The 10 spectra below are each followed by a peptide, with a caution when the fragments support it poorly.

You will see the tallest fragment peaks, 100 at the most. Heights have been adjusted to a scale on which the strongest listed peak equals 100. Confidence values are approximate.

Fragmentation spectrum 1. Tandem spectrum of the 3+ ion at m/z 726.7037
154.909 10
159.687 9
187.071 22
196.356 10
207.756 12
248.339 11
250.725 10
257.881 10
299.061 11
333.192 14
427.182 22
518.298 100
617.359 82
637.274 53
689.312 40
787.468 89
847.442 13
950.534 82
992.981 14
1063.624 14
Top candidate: ADEPLYPAEEIYGIVGSNLK
Reliability: probable
Lower-ranked matches: none
Elemental formula: C99H152N22O33
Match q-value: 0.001
Source protein: Probable methylcrotonoyl-CoA carboxylase beta chain, mitochondrial (mccc-2, P34385)
Ion assignments: 518.30 y5, 617.36 y6, 787.47 y8, 950.53 y9, 1063.62 y10, 187.07 b2, 689.31 b6, 427.18 int. PAEE

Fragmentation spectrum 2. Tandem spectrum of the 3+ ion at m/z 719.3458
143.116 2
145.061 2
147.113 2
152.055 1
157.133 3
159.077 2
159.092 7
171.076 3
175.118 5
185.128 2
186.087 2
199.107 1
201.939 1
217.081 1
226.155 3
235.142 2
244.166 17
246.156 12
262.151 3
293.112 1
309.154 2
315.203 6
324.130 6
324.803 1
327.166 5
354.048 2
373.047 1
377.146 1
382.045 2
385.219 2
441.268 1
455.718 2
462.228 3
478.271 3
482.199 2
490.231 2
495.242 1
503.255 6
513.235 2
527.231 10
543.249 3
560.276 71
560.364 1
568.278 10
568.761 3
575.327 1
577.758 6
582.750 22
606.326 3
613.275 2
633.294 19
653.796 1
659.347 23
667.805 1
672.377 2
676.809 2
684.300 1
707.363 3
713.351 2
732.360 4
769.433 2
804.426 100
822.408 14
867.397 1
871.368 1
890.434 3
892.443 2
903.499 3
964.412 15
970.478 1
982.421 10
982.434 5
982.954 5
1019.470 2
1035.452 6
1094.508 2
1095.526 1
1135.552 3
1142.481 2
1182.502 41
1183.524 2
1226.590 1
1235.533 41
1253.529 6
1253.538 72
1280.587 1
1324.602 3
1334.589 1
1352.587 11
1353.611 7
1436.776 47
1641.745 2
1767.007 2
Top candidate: ESDELRHN[Deamidated]AEAVPTQYAPK
Reliability: probable
Lower-ranked matches: none
Elemental formula: C92H142N26O34
Source protein: Nuclear anchorage protein 1 (anc-1, Q9N4M4)
Ion assignments: 147.11 y1, 244.17 y2, 315.20 y3, 478.27 y4, 606.33 y5, 707.36 y6, 804.43 y7, 903.50 y8, 970.48 y17++, 217.08 b2, 867.40 b7, 982.42 b8, 527.23 b9++, 1182.50 b10, 1253.54 b11, 676.81 b12++, 226.16 y2-H2O, 964.41 b8-H2O, 1035.45 b9-H2O, 582.75 b10-H2O++, 1235.53 b11-H2O, 1334.59 b12-H2O, 667.81 b12-H2O++, 713.35 prec-H2O+++, 199.11 int. PT, 309.15 int. PTQ-H2O, 324.13 int. HN[Deamidated]A, 327.17 int. PTQ, 490.23 int. PTQY

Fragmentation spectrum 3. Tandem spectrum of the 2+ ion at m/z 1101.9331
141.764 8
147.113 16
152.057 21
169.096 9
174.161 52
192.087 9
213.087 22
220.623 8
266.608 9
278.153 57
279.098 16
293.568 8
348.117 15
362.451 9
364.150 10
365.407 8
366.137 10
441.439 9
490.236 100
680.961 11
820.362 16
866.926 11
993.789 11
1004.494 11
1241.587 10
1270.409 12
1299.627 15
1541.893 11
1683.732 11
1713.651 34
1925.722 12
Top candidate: C[Pyro-carbamidomethyl]DYYC[Carbamidomethyl]DTTHAIC[Carbamidomethyl]GLPDMK
Reliability: outside chance
Lower-ranked matches: none
Ion assignments: 147.11 y1, 278.15 y2, 490.24 y4, 820.36 y7, 1004.49 y9, 1270.41 b10, 1713.65 b14, 1925.72 b16, 213.09 int. PD, 279.10 int. DY

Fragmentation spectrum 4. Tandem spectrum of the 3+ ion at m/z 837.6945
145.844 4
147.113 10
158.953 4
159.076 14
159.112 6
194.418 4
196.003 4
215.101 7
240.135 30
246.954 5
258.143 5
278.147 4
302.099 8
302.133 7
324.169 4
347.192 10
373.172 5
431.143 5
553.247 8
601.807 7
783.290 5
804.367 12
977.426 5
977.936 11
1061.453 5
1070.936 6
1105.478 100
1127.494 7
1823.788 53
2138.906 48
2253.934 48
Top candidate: ASVDGEESQ[Deamidated]STDAKPQEMSADAEK
Reliability: favoured
Lower-ranked matches: ASVDGEESQSTDAKPQEMSADAEK with an M+1 precursor [outside chance]
Source protein: CSD domain-containing protein (cey-2, P91306)
Ion assignments (best match): 147.11 y1, 347.19 y3, 1105.48 y10, 553.25 y10++, 804.37 y15++, 1823.79 y17, 2138.91 y20, 2253.93 y21, 159.08 b2, 258.14 b3, 373.17 b4, 302.13 y6-NH3++, 1061.45 y20-NH3++, 240.14 b3-H2O, 215.10 int. VD, 302.10 int. DGE, 431.14 int. DGEE

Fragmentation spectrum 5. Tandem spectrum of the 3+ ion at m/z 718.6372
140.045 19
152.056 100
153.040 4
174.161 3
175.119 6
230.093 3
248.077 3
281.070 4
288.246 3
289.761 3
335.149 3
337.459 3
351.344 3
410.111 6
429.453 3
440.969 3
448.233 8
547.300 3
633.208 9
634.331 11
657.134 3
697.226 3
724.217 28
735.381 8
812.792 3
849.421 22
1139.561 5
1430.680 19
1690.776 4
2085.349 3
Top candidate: C[Pyro-carbamidomethyl]HEGPC[Carbamidomethyl]PPC[Carbamidomethyl]NLNTSVIC[Carbamidomethyl]R
Reliability: favoured
Lower-ranked matches: none
Ion assignments: 175.12 y1, 335.15 y2, 448.23 y3, 547.30 y4, 634.33 y5, 735.38 y6, 849.42 y7, 1430.68 y12, 281.07 b2, 410.11 b3, 724.22 b6

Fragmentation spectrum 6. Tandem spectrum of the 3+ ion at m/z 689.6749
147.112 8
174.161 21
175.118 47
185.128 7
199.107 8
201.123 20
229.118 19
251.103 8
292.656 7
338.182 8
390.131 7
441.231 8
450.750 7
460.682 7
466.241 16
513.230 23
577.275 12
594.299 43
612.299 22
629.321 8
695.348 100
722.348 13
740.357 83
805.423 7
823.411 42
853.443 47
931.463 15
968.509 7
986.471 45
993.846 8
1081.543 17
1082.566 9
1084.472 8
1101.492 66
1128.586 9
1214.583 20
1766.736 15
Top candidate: PGTQEVQILDYQTQQYR
Reliability: secure
Lower-ranked matches: none
Elemental formula: C90H139N25O31
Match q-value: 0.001
Source protein: Probable acyl-coenzyme A oxidase acox-1.5 (acox-1.5, P34355)
Ion assignments: 175.12 y1, 338.18 y2, 466.24 y3, 594.30 y4, 695.35 y5, 823.41 y6, 986.47 y7, 1101.49 y8, 1214.58 y9, 513.23 b5, 612.30 b6, 740.36 b7, 853.44 b8, 1081.54 b10, 577.28 y4-NH3, 1084.47 y8-NH3, 722.35 b7-H2O, 201.12 int. EV-CO, 229.12 int. EV

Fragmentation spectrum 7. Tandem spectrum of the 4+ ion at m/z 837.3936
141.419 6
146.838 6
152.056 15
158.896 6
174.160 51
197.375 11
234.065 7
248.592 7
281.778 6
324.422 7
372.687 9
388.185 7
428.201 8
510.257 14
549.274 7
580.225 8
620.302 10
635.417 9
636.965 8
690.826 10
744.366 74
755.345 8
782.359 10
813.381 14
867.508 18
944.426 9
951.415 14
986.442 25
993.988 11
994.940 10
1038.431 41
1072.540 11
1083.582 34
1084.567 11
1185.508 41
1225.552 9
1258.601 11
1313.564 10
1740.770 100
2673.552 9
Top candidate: LDVMHQRLEEEMNDFTVDASLQPHSFEK with an M+1 precursor
Reliability: probable
Lower-ranked matches: none
Elemental formula: C144H221N39O49S2
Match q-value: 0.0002
Source protein: Transcription initiation factor TFIID subunit 5 (CELE_K09E9.3, A0A5E4LZ74)
Ion assignments: 510.26 y4, 744.37 y6, 372.69 y6++, 1072.54 y9, 1258.60 y11, 755.35 y25++++, 690.83 b11++, 813.38 b13++, 1740.77 b14, 944.43 b15++, 994.94 b16++, 428.20 y7-NH3++, 986.44 b16-NH3++

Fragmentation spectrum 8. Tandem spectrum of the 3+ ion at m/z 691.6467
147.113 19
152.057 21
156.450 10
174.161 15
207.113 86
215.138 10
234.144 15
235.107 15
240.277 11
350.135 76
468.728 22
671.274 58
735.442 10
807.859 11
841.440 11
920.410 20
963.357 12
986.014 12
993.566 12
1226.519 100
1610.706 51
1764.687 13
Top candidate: SFDLVAVN[Deamidated]DRVESC[Carbamidomethyl]DMSK
Reliability: probable
Lower-ranked matches: none
Elemental formula: C85H137N23O33S2
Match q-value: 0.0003
Source protein: Ribosomal RNA-processing protein 8 (rrp-8, O44410)
Ion assignments: 147.11 y1, 234.14 y2, 1226.52 y10, 671.27 y11++, 1610.71 y14, 235.11 b2, 350.14 b3, 920.41 b16++, 207.11 a2

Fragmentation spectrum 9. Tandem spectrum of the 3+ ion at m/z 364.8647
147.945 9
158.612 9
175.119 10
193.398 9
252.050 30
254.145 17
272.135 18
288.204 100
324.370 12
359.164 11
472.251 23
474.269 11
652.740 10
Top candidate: RN[Deamidated]SLFADIR
Reliability: secure
Lower-ranked matches: none
Elemental formula: C47H77N15O15
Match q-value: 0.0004
Source protein: rRNA biogenesis protein RRP5 (let-716, Q18038)
Ion assignments: 175.12 y1, 288.20 y2, 474.27 y4, 272.14 b2, 359.16 b3, 472.25 b4

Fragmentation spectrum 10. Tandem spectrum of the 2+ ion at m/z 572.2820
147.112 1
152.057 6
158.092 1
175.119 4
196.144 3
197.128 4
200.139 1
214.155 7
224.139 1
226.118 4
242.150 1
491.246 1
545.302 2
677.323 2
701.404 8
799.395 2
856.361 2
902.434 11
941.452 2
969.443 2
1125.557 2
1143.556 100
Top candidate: C[Pyro-carbamidomethyl]ALDREQLR
Reliability: uncertain
Lower-ranked matches: none
Ion assignments: 175.12 y1, 545.30 y4, 701.40 y5, 856.36 b7, 969.44 b8, 158.09 y1-NH3, 941.45 a8, 1143.56 prec

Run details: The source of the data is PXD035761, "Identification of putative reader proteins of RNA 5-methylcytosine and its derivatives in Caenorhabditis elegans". Derived from Caenorhabditis elegans. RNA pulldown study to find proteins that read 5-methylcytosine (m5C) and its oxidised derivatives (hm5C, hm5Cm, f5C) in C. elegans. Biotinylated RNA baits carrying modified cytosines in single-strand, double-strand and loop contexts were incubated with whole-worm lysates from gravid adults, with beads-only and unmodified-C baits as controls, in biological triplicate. The proteins underwent trypsin digestion. Source instrument: Q Exactive. The software merged each recognised isotope cluster into one peak at charge 1.